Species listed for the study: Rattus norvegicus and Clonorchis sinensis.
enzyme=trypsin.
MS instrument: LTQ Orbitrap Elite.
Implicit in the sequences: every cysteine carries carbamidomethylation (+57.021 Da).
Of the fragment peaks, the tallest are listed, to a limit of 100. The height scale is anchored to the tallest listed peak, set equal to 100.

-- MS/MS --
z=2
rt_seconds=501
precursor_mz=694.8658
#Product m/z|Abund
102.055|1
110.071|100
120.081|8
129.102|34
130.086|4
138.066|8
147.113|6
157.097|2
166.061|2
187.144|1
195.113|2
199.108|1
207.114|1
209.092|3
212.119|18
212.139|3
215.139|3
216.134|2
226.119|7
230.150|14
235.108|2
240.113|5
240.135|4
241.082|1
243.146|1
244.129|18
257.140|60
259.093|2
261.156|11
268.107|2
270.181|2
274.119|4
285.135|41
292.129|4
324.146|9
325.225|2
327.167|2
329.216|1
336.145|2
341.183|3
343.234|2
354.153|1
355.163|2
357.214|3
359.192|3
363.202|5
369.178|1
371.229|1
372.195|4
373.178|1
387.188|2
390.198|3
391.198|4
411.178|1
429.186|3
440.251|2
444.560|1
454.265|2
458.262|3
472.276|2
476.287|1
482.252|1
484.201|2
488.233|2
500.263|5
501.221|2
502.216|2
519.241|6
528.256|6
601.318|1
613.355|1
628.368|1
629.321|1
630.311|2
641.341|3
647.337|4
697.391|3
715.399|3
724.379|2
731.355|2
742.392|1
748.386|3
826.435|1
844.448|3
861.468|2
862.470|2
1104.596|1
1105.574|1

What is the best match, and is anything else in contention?
HFSGVLTKEENK (very strong, 99%)

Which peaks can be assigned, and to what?
147.113 (y1), 261.156 (y2), 390.198 (y3), 519.241 (y4), 647.337 (y5), 748.386 (y6), 861.468 (y7), 1104.596 (y10), 285.135 (b2), 429.186 (b4), 528.256 (b5), 641.341 (b6), 742.392 (b7), 500.263 (b9^2), 129.102 (y1-18), 130.086 (y1-17), 243.146 (y2-18), 244.129 (y2-17), 502.216 (y4-17), 629.321 (y5-18), 630.311 (y5-17), 731.355 (y6-17), 844.448 (y7-17), 354.153 (b3-18), 411.178 (b4-18), 724.379 (b7-18), 257.140 (a2), 157.097 (int GV), 187.144 (int LT-28), 207.114 (int FS-28), 212.139 (int TK-18), 215.139 (int LT), 230.150 (int TK), 235.108 (int FS), 241.082 (int EE-18), 259.093 (int EE), 270.181 (int GVL), 274.119 (int FSG-18), 292.129 (int FSG), 325.225 (int LTK-18), 341.183 (int TKE-18), 343.234 (int LTK), 357.214 (int SGVL), 359.192 (int TKE), 369.178 (int KEE-18), 371.229 (int GVLT), 387.188 (int KEE), 391.198 (int FSGV), 472.276 (int LTKE), 488.233 (int TKEE), 102.055 (Imm-E), 110.071 (Imm-H), 120.081 (Imm-F)

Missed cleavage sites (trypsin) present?
Total missed: 1 (after K8).

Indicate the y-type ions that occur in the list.
y1, y2, y3, y4, y5, y6, y7 and y10.

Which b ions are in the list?
b2, b4, b5, b6, b7 and b9.